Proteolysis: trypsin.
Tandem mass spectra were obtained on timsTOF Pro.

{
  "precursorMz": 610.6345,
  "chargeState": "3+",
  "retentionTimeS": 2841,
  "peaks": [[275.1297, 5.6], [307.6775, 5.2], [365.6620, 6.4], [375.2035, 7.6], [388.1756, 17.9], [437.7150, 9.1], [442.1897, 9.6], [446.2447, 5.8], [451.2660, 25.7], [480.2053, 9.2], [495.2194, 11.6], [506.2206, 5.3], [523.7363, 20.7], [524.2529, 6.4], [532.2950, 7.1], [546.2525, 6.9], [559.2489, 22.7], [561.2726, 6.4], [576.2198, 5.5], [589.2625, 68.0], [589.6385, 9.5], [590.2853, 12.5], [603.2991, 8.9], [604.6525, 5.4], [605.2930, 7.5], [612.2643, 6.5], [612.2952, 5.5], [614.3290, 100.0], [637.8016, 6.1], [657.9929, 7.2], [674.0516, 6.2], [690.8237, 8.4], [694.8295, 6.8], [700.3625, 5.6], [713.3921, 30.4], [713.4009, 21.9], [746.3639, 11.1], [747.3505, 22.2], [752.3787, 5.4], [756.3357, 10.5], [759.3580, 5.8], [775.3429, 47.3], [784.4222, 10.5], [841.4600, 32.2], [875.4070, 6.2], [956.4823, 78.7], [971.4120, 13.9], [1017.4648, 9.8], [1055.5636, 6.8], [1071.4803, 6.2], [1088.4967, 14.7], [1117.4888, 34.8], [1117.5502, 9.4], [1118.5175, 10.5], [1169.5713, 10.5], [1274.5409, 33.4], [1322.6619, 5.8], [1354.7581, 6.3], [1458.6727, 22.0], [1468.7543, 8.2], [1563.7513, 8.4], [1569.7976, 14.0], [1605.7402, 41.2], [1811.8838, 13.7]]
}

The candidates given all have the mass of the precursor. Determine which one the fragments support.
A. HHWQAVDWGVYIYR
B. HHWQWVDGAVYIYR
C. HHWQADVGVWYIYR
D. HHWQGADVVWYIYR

Answer: B

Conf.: almost certain, 99%
Peak assignments:
614.3290  y4
956.4823  y8
589.2625  b4
775.3429  b5
1117.4888  b9
841.4600  y7
451.2660  y3
559.2489  b9++
747.3505  a5
713.4009  y5
523.7363  b8++
388.1756  b5++
971.4120  b7-H2O
495.2194  b7++
784.4222  y6
437.7150  b6++
1055.5636  y9
275.1297  b2